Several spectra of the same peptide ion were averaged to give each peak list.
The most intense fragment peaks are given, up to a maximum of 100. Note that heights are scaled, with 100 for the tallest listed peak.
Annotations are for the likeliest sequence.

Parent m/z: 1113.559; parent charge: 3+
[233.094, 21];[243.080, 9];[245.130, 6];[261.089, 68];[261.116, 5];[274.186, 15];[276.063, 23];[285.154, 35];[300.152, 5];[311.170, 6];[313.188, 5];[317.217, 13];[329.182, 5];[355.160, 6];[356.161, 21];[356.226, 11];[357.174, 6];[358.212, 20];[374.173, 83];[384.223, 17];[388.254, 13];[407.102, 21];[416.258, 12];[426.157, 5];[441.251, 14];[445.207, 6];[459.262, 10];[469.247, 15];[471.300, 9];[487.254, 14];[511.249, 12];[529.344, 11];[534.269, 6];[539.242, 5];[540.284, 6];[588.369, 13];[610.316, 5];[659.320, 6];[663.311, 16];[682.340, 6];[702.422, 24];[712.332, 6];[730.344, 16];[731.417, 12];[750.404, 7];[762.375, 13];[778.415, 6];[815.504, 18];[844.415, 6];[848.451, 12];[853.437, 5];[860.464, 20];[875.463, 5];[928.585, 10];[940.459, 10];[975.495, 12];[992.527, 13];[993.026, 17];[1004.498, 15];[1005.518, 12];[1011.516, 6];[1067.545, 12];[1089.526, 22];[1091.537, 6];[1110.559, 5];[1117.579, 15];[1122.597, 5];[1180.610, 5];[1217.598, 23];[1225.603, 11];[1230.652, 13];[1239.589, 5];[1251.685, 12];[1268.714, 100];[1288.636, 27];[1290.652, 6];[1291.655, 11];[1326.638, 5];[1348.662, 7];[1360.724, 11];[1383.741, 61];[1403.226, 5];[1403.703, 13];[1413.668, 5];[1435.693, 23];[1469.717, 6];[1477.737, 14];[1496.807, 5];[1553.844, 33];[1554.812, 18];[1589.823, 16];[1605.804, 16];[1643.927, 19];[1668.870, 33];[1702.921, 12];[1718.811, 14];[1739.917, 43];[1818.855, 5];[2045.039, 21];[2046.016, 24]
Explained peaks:
416.258  y4+
529.344  y5+
731.417  y7+
860.464  y8+
975.495  y9+
1089.526  y10+
1217.598  y11+
1288.636  y12+
1435.693  y13+
2045.039  y19+
1091.537  y20++
1605.804  b14+
1230.652  b11-CH4SO+
2046.016  y19+ 13C
Ranking:
1) LNVM[Oxidation]QNLLT[Carbamyl]AHPDVQAVFAQNDEMALGALR [0.90]
Mods: oxidation on M4 and carbamylation on T9
Chemical formula: C143H232N42O46S2
Monoisotopic mass: 3337.6547 Da
Source protein: Ribose import binding protein RbsB (rbsB, P02925)
Species: Escherichia coli
Order not fixed by the main ion series: L1-A10, P12-V14, Q15-V17, M24-A25, G27-R30

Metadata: Species: Escherichia coli. Fragmented using HCD.